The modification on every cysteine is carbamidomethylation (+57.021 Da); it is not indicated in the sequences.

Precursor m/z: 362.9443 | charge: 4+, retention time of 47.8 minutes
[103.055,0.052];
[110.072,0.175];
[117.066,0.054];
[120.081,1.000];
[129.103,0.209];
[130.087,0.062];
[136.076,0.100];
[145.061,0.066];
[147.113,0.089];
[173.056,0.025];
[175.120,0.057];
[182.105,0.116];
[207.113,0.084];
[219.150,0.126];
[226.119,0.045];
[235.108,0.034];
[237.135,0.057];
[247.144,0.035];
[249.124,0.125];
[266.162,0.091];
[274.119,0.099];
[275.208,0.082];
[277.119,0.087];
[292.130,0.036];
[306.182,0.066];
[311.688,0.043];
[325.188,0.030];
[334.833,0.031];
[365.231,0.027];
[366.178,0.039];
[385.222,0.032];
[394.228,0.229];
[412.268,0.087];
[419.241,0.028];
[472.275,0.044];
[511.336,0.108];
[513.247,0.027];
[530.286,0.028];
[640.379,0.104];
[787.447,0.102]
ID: GSFVN[+0.9840]GVFEVHKK, probability 99%
Modifications: deamidation on N5
Elemental formula: C67H101N17O19
Error: +1.5 ppm
Explained intensity: 86%
Organism: Homo sapiens
Ion assignments:
* 120.081 = immonium F
* 394.228 = y6^2+
* 129.103 = y1-H2O
* 110.072 = immonium H
* 219.150 = internal-FV-CO
* 249.124 = internal-FE-CO
* 511.336 = y4
* 640.379 = y5
* 787.447 = y6
* 274.119 = b3-H2O
* 266.162 = internal-HK
* 147.113 = y1
* 277.119 = internal-FE
* 412.268 = y3
* 207.113 = internal-SF-CO
* 275.208 = y2
* 145.061 = b2
* 130.087 = y1-NH3
* 237.135 = internal-VH
* 117.066 = a2
* 472.275 = y8^2+
* 311.688 = y5-H2O^2+
* 366.178 = internal-EVH
* 292.130 = b3
* 247.144 = internal-FV
* 235.108 = internal-SF
* 385.222 = y6-H2O^2+
* 365.231 = internal-VHK
* 513.247 = internal-FEVH
* 173.056 = internal-N[+0.9840]G

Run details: Sample origin: Homo sapiens. The sample: material: bladder tissue; method: LC-MS/MS, Q Exactive HF. For digestion, trypsin was used. The spectra were recorded with HCD fragmentation.